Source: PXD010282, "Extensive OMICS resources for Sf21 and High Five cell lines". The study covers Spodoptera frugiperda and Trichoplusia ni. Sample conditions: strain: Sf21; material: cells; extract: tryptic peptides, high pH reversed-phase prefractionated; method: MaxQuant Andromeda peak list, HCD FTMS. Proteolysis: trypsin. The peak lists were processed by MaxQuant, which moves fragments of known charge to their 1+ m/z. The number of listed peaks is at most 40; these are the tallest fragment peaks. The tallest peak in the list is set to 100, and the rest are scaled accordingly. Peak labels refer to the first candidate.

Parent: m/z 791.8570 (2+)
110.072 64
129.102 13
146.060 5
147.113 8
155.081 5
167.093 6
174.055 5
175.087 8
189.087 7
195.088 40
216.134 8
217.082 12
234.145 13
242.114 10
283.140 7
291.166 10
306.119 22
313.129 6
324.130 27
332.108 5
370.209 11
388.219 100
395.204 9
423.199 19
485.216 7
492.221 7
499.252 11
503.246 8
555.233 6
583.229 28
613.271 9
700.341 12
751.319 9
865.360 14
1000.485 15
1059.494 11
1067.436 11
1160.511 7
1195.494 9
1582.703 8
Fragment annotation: 147.11 is y1; 234.15 is y2; 291.17 is y3; 388.22 is y4; 1000.49 is y9; 1160.51 is y10; 195.09 is b2; 324.13 is b3; 423.20 is b4; 583.23 is b5; 751.32 is b7; 865.36 is b8; 1067.44 is b9; 1195.49 is b10; 129.10 is y1-H2O; 216.13 is y2-H2O; 370.21 is y4-H2O; 499.25 is y5-NH3; 700.34 is y6-H2O; 306.12 is b3-H2O; 167.09 is a2; 395.20 is a4; 555.23 is a5; 1582.70 is prec; 155.08 is PG internal; 242.11 is PGS internal; 283.14 is PAN internal; 485.22 is PANW[Oxidation] internal; 613.27 is PANW[Oxidation]Q internal; 110.07 is imm H
Best candidate: HGEVC[Carbamidomethyl]PANW[Oxidation]QPGSK
Confidence in the match: fairly high
PTMs: carbamidomethylation on C5 and oxidation on W9; Calculated mass: 1581.6994 Da; Error: +0.0 ppm; Intensity explained: 88%; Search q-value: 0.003; Observed mass: 1581.699 Da; Order taken from the database: H1-G2, P6-A7